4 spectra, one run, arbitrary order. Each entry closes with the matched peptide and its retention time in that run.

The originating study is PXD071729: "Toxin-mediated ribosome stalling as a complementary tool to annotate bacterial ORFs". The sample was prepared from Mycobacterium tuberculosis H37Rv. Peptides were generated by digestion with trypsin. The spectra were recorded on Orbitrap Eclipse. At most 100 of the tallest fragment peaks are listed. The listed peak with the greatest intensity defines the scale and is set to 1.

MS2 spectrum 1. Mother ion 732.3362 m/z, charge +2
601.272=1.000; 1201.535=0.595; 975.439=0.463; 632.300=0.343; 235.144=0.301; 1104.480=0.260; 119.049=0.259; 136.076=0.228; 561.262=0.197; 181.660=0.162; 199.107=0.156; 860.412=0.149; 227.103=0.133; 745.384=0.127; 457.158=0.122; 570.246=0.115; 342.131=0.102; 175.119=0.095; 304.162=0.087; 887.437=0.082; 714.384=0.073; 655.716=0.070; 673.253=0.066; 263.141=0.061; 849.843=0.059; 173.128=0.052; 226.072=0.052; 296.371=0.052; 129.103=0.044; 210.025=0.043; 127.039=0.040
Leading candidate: VYPEDDLAGAEER
Match confidence: confident, 99%
Annotation:
imm Y 136.076
y1 175.119
int PE-CO 199.107
int PE 227.103
a2 235.144
b2 263.141
y2 304.162
int PED 342.131
int PEDD 457.158
y5 561.262
y11 2+ 601.272
y6 632.300
y7 745.384
y8 860.412
y9 975.439
y10 1104.480
y11 1201.535
RT: 57.2 min

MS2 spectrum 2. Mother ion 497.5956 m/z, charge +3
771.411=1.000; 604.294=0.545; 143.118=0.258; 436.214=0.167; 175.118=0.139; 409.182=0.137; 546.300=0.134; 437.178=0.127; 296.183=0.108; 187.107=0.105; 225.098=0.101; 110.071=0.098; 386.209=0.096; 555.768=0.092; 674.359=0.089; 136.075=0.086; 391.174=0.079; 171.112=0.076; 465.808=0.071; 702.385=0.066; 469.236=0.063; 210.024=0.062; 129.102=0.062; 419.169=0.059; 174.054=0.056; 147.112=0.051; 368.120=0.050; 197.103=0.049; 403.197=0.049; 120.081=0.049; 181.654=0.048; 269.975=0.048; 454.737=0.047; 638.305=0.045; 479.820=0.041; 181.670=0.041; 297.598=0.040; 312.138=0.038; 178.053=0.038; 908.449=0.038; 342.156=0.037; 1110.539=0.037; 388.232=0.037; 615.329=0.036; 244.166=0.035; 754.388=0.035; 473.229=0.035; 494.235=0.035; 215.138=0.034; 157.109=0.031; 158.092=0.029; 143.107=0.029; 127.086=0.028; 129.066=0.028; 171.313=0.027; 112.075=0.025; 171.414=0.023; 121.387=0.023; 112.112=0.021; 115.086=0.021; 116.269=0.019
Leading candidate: GLLPDSHPQSAAAAR
Match confidence: confident, 99%
Annotation:
imm H 110.071
a2 143.118
y1-H2O 157.109
y1-NH3 158.092
b2 171.112
y1 175.118
int SH-CO 197.103
int SH 225.098
y8 2+ 386.209
y4 388.232
y12 3+ 403.197
int PDSH 437.178
y9 2+ 454.737
y6 546.300
y11 2+ 555.768
y12 2+ 604.294
y7 674.359
y8-NH3 754.388
y8 771.411
y11 1110.539
RT: 49.6 min

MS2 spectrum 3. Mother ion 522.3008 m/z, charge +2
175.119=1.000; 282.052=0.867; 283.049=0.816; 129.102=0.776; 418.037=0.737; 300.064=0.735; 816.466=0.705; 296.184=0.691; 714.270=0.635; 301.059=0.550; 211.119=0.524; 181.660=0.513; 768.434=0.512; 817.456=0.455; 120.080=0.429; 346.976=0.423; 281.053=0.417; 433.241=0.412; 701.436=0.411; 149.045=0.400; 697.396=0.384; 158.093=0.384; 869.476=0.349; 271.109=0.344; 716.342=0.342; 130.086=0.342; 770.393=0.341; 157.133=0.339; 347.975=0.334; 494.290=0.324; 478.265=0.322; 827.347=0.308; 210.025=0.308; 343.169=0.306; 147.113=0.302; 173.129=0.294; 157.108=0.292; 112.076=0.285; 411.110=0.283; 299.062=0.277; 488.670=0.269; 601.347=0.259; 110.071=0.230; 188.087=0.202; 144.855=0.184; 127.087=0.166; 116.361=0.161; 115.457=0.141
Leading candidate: ARDAGLIATR
Match confidence: confident, 98%
Annotation:
y1-H2O 157.108
y1-NH3 158.093
y1 175.119
b2-NH3 211.119
b3 343.169
y9-NH3 2+ 478.265
b7 697.396
y7 701.436
b8 768.434
y8 816.466
b9 869.476
RT: 36.5 min

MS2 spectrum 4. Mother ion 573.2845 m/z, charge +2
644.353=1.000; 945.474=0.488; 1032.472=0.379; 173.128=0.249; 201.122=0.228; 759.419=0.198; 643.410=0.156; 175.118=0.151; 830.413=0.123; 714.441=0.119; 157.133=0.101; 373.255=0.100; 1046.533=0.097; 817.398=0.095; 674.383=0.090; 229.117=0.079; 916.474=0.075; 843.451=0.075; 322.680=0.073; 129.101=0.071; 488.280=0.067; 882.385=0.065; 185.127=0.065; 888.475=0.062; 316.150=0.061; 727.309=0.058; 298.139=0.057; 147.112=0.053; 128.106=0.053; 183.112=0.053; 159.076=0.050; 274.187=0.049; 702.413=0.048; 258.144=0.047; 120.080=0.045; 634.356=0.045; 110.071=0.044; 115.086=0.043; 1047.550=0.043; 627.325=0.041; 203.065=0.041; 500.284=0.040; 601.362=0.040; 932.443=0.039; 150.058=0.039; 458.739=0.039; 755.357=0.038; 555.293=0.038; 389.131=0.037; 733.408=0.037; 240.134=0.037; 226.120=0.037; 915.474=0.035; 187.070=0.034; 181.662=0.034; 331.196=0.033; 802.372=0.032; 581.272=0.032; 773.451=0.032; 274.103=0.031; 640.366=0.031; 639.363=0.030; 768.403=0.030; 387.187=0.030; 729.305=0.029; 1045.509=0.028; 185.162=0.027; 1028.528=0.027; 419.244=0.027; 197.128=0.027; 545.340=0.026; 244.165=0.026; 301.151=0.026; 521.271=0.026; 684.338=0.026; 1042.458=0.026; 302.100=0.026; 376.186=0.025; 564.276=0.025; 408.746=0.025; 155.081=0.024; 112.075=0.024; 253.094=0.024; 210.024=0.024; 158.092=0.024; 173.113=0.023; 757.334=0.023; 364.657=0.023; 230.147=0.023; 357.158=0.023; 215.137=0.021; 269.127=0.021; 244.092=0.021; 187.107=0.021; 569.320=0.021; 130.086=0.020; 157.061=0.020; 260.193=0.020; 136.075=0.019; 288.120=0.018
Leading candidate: ISDADPQMLR
Match confidence: confident, 99%
Annotation:
y1-NH3 158.092
a2 173.128
y1 175.118
b2-H2O 183.112
b2 201.122
int SDA 274.103
b3-H2O 298.139
int DAD 302.100
b3 316.150
y5 2+ 322.680
int PQM 357.158
b4 387.187
int SDAD 389.131
y3 419.244
precursor-H2O 2+ 564.276
y5-NH3 627.325
y5 644.353
y7 830.413
y9 1032.472
RT: 53.7 min